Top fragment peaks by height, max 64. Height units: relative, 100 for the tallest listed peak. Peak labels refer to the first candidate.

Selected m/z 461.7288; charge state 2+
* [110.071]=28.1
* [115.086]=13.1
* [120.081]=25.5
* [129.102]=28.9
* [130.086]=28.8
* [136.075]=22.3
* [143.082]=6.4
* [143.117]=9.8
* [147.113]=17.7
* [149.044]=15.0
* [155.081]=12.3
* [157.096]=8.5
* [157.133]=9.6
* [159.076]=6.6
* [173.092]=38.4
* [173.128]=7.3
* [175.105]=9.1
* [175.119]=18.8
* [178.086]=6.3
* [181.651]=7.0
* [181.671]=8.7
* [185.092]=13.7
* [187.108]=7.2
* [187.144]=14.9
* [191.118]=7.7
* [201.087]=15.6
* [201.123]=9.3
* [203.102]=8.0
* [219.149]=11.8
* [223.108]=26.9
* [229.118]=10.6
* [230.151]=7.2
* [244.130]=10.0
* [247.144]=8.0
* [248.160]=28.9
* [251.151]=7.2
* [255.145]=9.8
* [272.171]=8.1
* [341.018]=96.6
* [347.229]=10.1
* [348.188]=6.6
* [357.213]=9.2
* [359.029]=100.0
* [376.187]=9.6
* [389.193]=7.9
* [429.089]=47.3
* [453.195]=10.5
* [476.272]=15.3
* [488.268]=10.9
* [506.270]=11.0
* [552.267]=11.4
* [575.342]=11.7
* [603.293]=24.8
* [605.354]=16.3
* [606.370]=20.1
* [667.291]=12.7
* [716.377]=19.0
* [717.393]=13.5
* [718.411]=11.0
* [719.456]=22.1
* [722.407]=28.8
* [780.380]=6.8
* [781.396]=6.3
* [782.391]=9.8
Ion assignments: 175.119 y(1) +R | 453.195 y(3) +MM[Oxidation] | 552.267 y(4) +V | 667.291 y(5) +D | 780.380 y(6) +L | 143.082 b(2) +AA | 488.268 y(4)-CH4SO | 603.293 y(5)-CH4SO | 716.377 y(6)-CH4SO | 115.086 a(2)
Peptide call: AALDVMM[Oxidation]R (weak, 45%); AALDVM[Oxidation]MR (weak, 45%)
The fragments leave the site open.
Taxon: Mycobacterium tuberculosis | Observed mass: 921.443 Da

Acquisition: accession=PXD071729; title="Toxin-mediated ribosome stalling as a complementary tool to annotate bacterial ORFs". The sample originates from Mycobacterium tuberculosis H37Rv. Digestion protease: trypsin. Instrument used: Orbitrap Eclipse.